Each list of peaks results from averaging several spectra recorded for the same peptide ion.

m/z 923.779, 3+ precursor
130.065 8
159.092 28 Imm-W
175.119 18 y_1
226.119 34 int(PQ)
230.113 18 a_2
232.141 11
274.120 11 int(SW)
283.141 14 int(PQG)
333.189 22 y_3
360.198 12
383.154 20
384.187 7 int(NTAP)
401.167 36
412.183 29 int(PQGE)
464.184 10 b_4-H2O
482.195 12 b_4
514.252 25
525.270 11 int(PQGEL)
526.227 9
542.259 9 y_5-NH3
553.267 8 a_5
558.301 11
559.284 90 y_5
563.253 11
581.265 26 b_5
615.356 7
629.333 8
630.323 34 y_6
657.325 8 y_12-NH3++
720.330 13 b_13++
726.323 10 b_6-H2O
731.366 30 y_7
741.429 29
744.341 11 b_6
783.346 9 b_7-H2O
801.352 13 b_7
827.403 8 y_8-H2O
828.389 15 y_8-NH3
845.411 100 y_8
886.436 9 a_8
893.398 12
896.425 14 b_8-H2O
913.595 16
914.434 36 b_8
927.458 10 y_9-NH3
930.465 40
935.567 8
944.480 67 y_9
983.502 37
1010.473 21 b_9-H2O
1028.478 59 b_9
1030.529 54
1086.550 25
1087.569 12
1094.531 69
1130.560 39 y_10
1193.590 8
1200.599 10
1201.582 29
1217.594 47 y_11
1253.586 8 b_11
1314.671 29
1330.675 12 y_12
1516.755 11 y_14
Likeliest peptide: EQSHVYGINPQGELSWVNTAPEGTR
Assignment confidence: high, 99%
PTMs: none
Matched intensity: 63%
Bonds covered: 17 of 24
Residues whose order the peaks leave open: E1-H4, P10-Q11, G12-E13, P21-E22, G23-T24

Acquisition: Organism: Escherichia coli. Fragmentation used: HCD.